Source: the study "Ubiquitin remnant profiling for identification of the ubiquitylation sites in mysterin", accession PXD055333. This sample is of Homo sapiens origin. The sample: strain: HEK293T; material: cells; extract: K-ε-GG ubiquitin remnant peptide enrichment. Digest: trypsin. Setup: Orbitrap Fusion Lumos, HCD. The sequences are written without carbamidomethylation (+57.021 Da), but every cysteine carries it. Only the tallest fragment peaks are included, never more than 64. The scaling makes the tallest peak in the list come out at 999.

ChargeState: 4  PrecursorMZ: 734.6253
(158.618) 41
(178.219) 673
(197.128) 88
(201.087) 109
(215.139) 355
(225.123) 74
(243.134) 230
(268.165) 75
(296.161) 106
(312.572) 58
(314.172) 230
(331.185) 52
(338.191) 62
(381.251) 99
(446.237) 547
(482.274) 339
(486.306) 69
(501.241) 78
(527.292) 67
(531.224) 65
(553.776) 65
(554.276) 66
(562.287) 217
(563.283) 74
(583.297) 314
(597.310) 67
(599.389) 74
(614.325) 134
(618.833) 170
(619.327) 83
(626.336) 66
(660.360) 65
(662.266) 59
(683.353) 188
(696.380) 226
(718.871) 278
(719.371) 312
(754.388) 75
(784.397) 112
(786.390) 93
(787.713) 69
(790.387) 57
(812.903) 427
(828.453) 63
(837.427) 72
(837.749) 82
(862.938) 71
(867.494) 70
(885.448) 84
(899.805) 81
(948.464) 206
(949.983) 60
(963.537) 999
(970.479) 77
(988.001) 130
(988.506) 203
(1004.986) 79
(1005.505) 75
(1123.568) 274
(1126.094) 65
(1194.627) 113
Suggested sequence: ELALGSNK[GG]LGDVGMAELCPGLLHPSSR - 0.99
Calculated mass: 2934.4692 Da
Precursor error: +1.0 ppm
Matched intensity: 66%
Backbone bonds with an ion: 13 of 26
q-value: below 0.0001
Species: Homo sapiens
Order not fixed by the main ion series: E1-L2, L4-L9, G10-V12, P19-L21, P24-R27
Annotated peaks: 963.537 = y9; 446.237 = y4; 812.903 = y15++; 215.139 = a2; 482.274 = y9++; 583.297 = y5; 719.371 = y13++ isotope; 718.871 = y13++; 1123.568 = y10; 243.134 = b2; 314.172 = b3; 696.380 = y6; 562.287 = y10++; 948.464 = y18++; 683.353 = y12++; 618.833 = y11++; 1194.627 = b11-H2O; 784.397 = y14++; 201.087 = internal-AE; 296.161 = b3-H2O; 381.251 = internal-PGLL; 501.241 = internal-GSNK[GG]; 268.165 = internal-PGL; 225.123 = b2-H2O; 527.292 = internal-NK[GG]LG; 554.276 = y10-NH3++ isotope; 553.776 = y10-NH3++